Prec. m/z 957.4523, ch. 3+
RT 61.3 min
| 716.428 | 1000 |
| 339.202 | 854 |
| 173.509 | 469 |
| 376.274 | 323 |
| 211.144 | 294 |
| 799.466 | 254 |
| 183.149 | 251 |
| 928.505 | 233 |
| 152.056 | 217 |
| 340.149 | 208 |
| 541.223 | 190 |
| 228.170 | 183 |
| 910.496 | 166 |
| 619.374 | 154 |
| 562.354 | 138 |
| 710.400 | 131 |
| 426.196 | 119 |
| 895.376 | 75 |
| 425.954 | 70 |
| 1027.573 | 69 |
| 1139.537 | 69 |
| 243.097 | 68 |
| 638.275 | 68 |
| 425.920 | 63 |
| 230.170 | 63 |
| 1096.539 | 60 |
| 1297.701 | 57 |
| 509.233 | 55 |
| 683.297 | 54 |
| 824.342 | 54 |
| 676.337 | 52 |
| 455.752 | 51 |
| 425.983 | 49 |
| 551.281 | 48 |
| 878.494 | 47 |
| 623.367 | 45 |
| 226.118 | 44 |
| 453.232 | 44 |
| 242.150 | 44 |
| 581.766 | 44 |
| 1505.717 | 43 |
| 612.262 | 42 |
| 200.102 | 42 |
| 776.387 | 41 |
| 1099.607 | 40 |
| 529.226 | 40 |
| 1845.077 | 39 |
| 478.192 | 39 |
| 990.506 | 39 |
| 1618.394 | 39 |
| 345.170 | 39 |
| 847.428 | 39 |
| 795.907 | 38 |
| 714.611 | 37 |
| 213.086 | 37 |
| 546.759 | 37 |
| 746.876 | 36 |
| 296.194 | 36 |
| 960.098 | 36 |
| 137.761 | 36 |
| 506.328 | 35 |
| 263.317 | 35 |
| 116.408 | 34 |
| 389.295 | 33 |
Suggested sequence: (+42.01)-AEPLQPDPGAAEDAAAQAVET(+79.97)PGWK(+229.16), probability 99%
PTMs: acetylation on the N-terminus, phosphorylation on T21 and a TMT 6/10/11-plex tag on K25
Monoisotopic mass: 2869.3374 Da
Mass error: -0.8 ppm
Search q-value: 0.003
From protein: Heme-binding protein 2 (HEBP2, Q9Y5Z4)
Location: 2-26
Precursor neutral mass: 2869.335 Da
Order not shown by the fragments: A1-E2, Q5-T21
Matched peaks: 200.102 -> GAA internal | 226.118 -> PGA internal | 230.170 -> intact tag | 243.097 -> b2 | 339.202 -> PLQ internal | 340.149 -> b3 | 376.274 -> y1 | 426.196 -> PGAAE internal | 453.232 -> b4 | 509.233 -> PDPGAA internal | 541.223 -> PGAAED internal | 551.281 -> PLQPD internal | 562.354 -> y2 | 619.374 -> y3 | 716.428 -> y4 | 799.466 -> y5-H3PO4 | 928.505 -> y6-H3PO4 | 990.506 -> y18-H3PO4 2+ | 1027.573 -> y7-H3PO4 | 1096.539 -> y20-H3PO4 2+ | 1297.701 -> y10-H3PO4

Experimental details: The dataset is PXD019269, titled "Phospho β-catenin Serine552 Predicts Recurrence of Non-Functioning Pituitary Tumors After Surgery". The sample derives from Homo sapiens. Sample conditions: material: pituitary tumour tissue; clinical group: non-functioning pituitary tumour; extract: TiO2 phosphopeptide enrichment; tmt channels: non-invasive/non-recurrent (126), invasive (127, 129), recurrent (130); fraction: bRPLC fraction 3. Enzyme used for proteolysis: trypsin. Instrument and fragmentation method: LTQ Orbitrap, HCD.